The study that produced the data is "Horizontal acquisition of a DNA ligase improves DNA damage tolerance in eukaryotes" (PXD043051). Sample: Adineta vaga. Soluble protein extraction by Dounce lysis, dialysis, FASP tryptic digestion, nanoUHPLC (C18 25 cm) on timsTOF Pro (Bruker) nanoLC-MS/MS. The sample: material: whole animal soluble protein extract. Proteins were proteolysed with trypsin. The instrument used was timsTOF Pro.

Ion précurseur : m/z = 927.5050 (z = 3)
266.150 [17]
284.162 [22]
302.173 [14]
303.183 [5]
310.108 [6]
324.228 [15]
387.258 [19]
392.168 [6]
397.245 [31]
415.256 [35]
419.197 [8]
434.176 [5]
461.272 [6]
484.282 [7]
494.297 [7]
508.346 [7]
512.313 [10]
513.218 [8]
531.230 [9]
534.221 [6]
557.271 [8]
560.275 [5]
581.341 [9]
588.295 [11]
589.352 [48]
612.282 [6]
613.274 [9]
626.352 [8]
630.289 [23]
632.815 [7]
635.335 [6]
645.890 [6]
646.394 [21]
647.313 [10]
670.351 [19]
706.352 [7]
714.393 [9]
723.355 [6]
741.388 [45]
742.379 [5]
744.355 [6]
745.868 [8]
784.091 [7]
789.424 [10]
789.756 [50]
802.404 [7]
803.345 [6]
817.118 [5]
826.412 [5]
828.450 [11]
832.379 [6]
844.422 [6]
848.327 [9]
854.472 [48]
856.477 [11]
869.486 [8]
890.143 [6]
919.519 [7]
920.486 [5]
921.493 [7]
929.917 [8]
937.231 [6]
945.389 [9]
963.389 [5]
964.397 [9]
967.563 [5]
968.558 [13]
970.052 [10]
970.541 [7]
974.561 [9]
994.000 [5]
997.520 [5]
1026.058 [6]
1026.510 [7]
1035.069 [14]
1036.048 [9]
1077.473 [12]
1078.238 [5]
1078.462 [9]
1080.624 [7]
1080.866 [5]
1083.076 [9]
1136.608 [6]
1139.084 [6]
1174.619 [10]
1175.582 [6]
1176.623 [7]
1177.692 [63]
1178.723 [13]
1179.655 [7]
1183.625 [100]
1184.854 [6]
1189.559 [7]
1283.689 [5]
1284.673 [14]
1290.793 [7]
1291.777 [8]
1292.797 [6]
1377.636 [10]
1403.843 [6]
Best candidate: ITSLPNSMTVMSDILPILLALTHDGK (confidence 99%)
PTMs: none | Formula: C123H210N30O38S2 | Mass error: +2.4 ppm | Backbone bonds with an ion: 15 of 25 | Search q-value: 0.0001 | Stretches of unproven order: I1-T2, S7-M8, T9-M11, S12-D13, P16-I17, T22-K26
Interpreted peaks:
b3-H2O	284.162
b3	302.173
internal ILP	324.228
a4	387.258
b4-H2O	397.245
b4	415.256
internal SMTV	419.197
y9++	484.282
b5-H2O	494.297
internal PILLA	508.346
b5	512.313
y5	557.271
y11++	589.352
b6	626.352
internal PNSMTV	630.289
y12++	645.890
y6	670.351
y7	741.388
b8-H2O	826.412
b8	844.422
y8	854.472
precursor-H2O+++	921.493
y9	967.563
y19-NH3++	1026.058
y22-H2O++	1174.619
b11	1175.582
y11	1177.692
y22++	1183.625
y24++	1283.689
y12	1290.793
b13	1377.636
y13	1403.843